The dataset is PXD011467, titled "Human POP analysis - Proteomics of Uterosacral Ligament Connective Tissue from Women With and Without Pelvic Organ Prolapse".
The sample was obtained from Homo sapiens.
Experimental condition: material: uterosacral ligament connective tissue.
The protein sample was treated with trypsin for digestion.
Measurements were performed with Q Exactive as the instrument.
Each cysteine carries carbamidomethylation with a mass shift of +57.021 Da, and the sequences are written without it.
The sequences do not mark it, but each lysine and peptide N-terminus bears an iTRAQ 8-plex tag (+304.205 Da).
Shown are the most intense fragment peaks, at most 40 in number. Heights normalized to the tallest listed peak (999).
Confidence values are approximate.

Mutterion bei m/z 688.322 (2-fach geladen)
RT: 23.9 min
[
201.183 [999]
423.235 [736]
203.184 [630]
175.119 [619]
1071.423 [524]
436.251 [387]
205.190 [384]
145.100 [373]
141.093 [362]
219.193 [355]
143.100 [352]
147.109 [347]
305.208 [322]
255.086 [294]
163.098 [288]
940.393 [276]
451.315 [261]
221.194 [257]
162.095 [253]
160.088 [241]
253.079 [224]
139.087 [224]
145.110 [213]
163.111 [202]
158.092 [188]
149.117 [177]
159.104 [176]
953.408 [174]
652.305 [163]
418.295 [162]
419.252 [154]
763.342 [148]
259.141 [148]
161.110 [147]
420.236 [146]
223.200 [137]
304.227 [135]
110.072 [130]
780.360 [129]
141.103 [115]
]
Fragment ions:
175.119: y1
423.235: y3
652.305: y6
780.360: y7
940.393: y8
436.251: b1
953.408: b6
158.092: y1-NH3
259.141: y2-NH3
Assignment: MCQGGDFTR
Confidence: firm
Modified residues: only the fixed ones; Molecular formula: C49[13C]7H90N17[15N]O18S2; Share of listed intensity explained: 24%; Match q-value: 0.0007; Neutral mass: 1374.629 Da; Order not shown by the fragments: G4-D6, F7-T8